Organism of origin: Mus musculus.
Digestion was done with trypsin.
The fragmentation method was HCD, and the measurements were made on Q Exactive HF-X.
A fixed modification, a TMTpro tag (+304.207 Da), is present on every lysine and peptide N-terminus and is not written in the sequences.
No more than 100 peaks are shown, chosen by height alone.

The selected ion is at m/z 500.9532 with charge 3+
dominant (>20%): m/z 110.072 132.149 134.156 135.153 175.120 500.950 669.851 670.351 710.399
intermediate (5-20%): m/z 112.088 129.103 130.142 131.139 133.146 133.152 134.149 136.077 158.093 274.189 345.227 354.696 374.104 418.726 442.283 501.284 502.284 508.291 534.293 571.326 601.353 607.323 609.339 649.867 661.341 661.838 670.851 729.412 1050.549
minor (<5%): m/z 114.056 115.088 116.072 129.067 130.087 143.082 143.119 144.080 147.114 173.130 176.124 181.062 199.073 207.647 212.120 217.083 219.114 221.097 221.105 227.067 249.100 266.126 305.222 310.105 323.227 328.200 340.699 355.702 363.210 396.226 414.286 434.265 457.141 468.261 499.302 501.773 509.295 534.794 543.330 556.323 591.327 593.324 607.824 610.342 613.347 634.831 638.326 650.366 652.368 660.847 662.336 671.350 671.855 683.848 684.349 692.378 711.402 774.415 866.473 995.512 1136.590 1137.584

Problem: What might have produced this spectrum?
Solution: EGGSRPGGPGGIR
Match confidence: 98%

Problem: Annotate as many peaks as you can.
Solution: 175.120 y1, 345.227 y3, 499.302 y5, 556.323 y6, 613.347 y7, 710.399 y8, 534.293 y12^2+, 434.265 b1, 396.226 b5^2+, 607.323 b11^2+, 158.093 y1-NH3, 328.200 y3-NH3, 468.261 y10-H2O^2+, 1050.549 y12-NH3, 774.415 b5-NH3, 500.950 prec^3+, 112.088 imm(R-NH3), 130.142 reporter ion, 131.139 reporter ion, 132.149 reporter ion, 133.146 reporter ion, 133.152 reporter ion, 134.149 reporter ion, 134.156 reporter ion, 135.153 reporter ion, 176.124 y1 isotope, 501.284 prec^3+ isotope, 534.794 y12^2+ isotope, 607.824 b11^2+ isotope, 711.402 y8 isotope